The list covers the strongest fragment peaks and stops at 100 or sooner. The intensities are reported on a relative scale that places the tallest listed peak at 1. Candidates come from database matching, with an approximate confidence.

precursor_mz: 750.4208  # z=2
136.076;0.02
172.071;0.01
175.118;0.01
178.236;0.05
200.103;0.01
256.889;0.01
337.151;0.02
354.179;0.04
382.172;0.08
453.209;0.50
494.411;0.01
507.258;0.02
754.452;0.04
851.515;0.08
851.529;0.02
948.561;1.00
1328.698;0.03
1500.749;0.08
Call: (pyro)-QVGNAVPPPLGAALGR (prob. 0.90)
PTMs: cyclisation to pyroglutamate on the N-terminus
Formula: C67H110N20O19
Monoisotopic mass: 1498.8256 Da
Precursor error: +1.0 ppm
Explained intensity: 87%
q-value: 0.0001
Neutral mass: 1498.827 Da
Explained peaks: 948.56 [y(10)]; 453.21 [b(5)]; 382.17 [b(4)]; 851.52 [y(9)]; 354.18 [a(4)]; 754.45 [y(8)]; 172.07 [int. GN]; 175.12 [y(1)]; 200.10 [int. GAA]

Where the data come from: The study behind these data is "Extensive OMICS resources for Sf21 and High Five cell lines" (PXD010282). Organisms in this study: Spodoptera frugiperda and Trichoplusia ni. Sample conditions: strain: High Five; material: cells; extract: tryptic peptides, high pH reversed-phase prefractionated; method: MaxQuant Andromeda peak list, HCD FTMS. The enzyme used for digestion was trypsin. Peaks come from MaxQuant's processed lists, in which most multiply charged fragments are given as 1+.